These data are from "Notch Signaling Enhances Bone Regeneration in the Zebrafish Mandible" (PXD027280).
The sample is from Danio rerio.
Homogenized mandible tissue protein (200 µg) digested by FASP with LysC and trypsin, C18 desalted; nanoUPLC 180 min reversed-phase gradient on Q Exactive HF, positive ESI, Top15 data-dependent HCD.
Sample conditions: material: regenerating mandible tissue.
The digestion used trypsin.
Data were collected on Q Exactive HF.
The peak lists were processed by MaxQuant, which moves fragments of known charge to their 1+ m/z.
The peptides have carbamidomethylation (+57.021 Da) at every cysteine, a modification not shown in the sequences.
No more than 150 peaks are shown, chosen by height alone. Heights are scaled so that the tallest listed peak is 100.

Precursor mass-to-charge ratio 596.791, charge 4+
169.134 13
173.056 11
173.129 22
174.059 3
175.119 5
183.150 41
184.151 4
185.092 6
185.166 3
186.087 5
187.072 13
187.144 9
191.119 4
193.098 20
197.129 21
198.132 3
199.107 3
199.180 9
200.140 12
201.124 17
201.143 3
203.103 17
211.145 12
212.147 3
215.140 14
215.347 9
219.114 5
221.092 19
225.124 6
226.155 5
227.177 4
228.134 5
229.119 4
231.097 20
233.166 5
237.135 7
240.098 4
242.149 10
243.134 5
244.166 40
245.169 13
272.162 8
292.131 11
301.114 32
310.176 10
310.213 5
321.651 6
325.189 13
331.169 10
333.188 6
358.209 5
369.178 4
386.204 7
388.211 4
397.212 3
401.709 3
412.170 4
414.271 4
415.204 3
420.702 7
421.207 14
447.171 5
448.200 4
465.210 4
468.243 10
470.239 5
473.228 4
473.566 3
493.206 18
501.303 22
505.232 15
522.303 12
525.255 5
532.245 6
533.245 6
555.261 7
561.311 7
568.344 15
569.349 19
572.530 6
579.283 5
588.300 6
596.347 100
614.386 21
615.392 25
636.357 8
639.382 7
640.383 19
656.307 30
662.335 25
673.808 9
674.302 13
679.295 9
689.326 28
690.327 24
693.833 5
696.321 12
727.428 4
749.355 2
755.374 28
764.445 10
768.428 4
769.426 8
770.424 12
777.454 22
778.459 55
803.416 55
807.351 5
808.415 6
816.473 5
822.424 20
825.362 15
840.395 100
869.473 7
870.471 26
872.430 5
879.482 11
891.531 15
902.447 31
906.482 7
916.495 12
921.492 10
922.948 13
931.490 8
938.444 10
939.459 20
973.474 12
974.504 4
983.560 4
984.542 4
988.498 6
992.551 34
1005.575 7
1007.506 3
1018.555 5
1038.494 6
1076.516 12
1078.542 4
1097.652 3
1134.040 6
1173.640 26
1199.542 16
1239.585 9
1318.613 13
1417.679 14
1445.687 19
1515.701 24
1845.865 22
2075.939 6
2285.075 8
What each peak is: 175.12 [y1], 333.19 [y3], 505.23 [y5], 321.65 [y6 2+], 840.40 [y8], 420.70 [y8 2+], 939.46 [y9], 470.24 [y9 2+], 1076.52 [y10], 1239.59 [y11], 693.83 [y12 2+], 1515.70 [y13], 922.95 [y16 2+], 2285.08 [y20], 197.13 [b2], 310.21 [b3], 869.47 [b8], 1445.69 [b12], 749.36 [y13-H2O 2+], 1134.04 [y20-H2O 2+], 169.13 [a2], 198.13 [b2 isotope]
Proposed peptide: VPITETDIEFYHVPTHGDASR - very strong, 99%
Mods: none; Calculated monoisotopic mass: 2383.1444 Da; Intensity explained: 16%; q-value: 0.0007; Source protein: PDZ and LIM domain 5 (pdlim5a, Q6DG04); Organism: Danio rerio; Neutral mass: 2383.135 Da; Residues the ladder does not order: T4-E5, T6-I8, P14-T15, G17-D18, A19-S20